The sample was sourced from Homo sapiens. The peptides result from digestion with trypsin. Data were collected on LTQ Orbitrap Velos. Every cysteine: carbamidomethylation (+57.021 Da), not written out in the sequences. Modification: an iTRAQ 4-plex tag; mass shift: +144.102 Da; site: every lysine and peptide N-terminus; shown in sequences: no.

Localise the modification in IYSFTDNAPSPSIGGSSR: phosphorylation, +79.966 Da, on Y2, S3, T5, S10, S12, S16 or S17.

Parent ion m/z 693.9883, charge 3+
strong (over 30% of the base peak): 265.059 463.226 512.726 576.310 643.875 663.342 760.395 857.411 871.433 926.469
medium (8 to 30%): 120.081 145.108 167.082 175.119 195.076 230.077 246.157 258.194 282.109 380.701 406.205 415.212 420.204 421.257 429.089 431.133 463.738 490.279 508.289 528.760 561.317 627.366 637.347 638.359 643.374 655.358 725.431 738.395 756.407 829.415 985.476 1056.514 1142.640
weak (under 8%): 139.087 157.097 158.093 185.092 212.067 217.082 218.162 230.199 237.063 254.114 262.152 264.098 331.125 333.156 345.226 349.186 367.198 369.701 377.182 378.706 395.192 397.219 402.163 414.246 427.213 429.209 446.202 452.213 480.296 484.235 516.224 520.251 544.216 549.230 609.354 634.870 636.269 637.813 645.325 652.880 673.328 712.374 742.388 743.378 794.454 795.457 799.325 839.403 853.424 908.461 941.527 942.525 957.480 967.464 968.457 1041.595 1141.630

site: S10 | peptide: IYSFTDNAPS(+79.97)PSIGGSSR. The fragment evidence, y8++ at 380.701, y7 at 663.342 and y8 at 760.395, agrees with S10 but not with S12. ion(s): y10++ at 512.726, b6 at 871.433 and b7 at 985.476 | fits: S10 | does not fit: T5. Modification at S10 explains y5 at 463.226, y7 at 663.342 and y8 at 760.395; modification at S16 does not.

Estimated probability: 99%
Peak assignments:
m/z 120.081: F immonium
m/z 145.108: whole tag
m/z 157.097: internal PS-CO
m/z 158.093: y1-NH3
m/z 167.082: internal PS-H2O
m/z 175.119: y1
m/z 185.092: internal PS
m/z 217.082: internal TD
m/z 230.077: internal DN
m/z 230.199: a1
m/z 237.063: internal PS(+79.97)-CO
m/z 258.194: b1
m/z 262.152: y2
m/z 265.059: internal PS(+79.97)
m/z 331.125: internal TDN
m/z 349.186: y3
m/z 380.701: y8++
m/z 402.163: internal TDNA
m/z 406.205: y4
m/z 415.212: y9-H3PO4++
m/z 421.257: b2
m/z 446.202: y5-NH3
m/z 463.226: y5
m/z 463.738: y10-H3PO4++
m/z 480.296: a3
m/z 490.279: b3-H2O
m/z 508.289: b3
m/z 512.726: y10++
m/z 576.310: y6
m/z 627.366: a4
m/z 637.347: b4-H2O
m/z 638.359: b4-H2O isotope
m/z 655.358: b4
m/z 663.342: y7
m/z 738.395: b5-H2O
m/z 742.388: y8-H2O
m/z 756.407: b5
m/z 760.395: y8
m/z 829.415: y9-H3PO4
m/z 853.424: b6-H2O
m/z 871.433: b6
m/z 926.469: y10-H3PO4
m/z 957.480: a7
m/z 967.464: b7-H2O
m/z 968.457: b7-NH3
m/z 985.476: b7
m/z 1056.514: b8